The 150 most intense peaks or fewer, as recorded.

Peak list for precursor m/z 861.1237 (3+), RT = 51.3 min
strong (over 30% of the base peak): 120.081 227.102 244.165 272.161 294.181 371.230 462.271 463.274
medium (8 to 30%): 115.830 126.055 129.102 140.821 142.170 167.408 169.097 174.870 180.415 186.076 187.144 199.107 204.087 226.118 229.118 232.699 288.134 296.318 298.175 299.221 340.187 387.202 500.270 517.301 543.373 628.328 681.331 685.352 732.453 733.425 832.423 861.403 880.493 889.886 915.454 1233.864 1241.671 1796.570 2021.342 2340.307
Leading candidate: [+57.0215]-TLVEQGFTVPEIQTTFGTIPAFK
Confidence: 0.40
Other candidates: nothing close
Identified fragments: y2 (294.181), y4 (462.271), y7 (733.425), y8 (880.493), b2 (272.161), b3 (371.230), b4 (500.270), b5 (628.328), b6 (685.352), b7 (832.423), y1-H2O (129.102), b8-H2O (915.454), a2 (244.165), internal-PA (169.097), internal-PE-CO (199.107), internal-PE (227.102), internal-VE (229.118), internal-TVP (298.175), internal-PEI (340.187), imm. F (120.081), y4 isotope (463.274)

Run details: Proteins were proteolysed with trypsin. The instrument was Q Exactive.